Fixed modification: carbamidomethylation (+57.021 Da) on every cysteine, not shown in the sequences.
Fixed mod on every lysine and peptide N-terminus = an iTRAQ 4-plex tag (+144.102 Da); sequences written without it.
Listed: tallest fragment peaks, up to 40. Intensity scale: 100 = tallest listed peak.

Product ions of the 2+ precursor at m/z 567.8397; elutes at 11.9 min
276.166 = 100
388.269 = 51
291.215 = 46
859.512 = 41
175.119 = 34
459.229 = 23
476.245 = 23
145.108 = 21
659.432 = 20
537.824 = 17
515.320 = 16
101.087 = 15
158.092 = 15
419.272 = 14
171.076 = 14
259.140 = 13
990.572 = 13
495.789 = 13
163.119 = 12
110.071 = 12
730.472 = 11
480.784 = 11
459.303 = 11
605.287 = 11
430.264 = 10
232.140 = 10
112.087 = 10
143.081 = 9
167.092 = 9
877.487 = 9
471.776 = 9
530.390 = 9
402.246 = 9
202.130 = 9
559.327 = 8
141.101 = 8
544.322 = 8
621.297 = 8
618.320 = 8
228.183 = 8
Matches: {"LKEAETR": "99%"}
Mass error: +0.0 ppm
Matched intensity: 52%
Bonds covered: 6 of 6
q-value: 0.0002
Explained peaks: immonium R-NH3 = 112.087; intact tag = 145.108; y1-NH3 = 158.092; y1 = 175.119; y2-NH3 = 259.140; y2 = 276.166; KE internal = 402.246; b5++ = 430.264; b6-H2O++ = 471.776; y4 = 476.245; b6++ = 480.784; b2 = 530.390; parent-NH3++ = 559.327; y5 = 605.287; b3 = 659.432; b4 = 730.472; b5 = 859.512; y6 = 877.487

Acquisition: The biological source of the sample is Homo sapiens. The sample: material: brain vessel tissue; groups in itraq mix: control and three intracranial aneurysm subgroups (pooled). Proteolysis was carried out with trypsin. Fragmentation by HCD; spectra measured on LTQ Orbitrap.